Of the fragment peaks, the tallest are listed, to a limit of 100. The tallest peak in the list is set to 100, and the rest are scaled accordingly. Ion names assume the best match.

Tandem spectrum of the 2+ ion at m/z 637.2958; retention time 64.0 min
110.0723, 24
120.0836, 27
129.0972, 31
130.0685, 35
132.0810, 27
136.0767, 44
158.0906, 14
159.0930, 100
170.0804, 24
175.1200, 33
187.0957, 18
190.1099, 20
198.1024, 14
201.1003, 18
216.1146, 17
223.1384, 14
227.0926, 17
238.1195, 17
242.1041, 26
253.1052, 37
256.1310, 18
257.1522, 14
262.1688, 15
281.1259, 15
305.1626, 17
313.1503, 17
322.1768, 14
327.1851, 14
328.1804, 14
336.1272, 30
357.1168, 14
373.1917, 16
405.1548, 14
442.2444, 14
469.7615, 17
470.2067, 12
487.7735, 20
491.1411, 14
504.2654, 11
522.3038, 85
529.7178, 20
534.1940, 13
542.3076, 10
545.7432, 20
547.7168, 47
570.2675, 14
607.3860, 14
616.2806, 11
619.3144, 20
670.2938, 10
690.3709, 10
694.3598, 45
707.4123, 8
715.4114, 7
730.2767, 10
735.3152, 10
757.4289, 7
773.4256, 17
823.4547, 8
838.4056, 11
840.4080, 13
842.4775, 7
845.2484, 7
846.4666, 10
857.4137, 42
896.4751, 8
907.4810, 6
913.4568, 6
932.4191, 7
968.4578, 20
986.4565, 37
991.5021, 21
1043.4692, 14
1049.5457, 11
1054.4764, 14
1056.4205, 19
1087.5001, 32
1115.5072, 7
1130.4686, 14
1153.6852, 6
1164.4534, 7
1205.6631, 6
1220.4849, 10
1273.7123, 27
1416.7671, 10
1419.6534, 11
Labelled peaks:
F immonium: 120.08
Y immonium: 136.08
y1-NH3: 158.09
W immonium: 159.09
y1: 175.12
y2-NH3: 305.16
y4: 522.30
y5-H2O: 619.31
y6: 694.36
y7: 857.41
y8-H2O: 968.46
y8: 986.46
y9: 1087.50
Peptide: WTEYGDSLFR [0.99]
Modified residues: none; Explained intensity: 32%; Bond coverage: 6 of 9; Source protein: Proline--tRNA ligase (proS, Q8NP31); Residues: 88-97; Measured neutral mass: 1272.577 Da

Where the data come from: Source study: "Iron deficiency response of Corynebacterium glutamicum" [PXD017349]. The sample analysed here came from Corynebacterium glutamicum ATCC 13032. Sample details: strain: ATCC 13032; genotype: wild type; material: cells; medium: glucose minimal medium; time: late exponential phase; treatment: regular iron; dose: 36 µM iron. Protease used: trypsin. Instrument | TripleTOF 6600.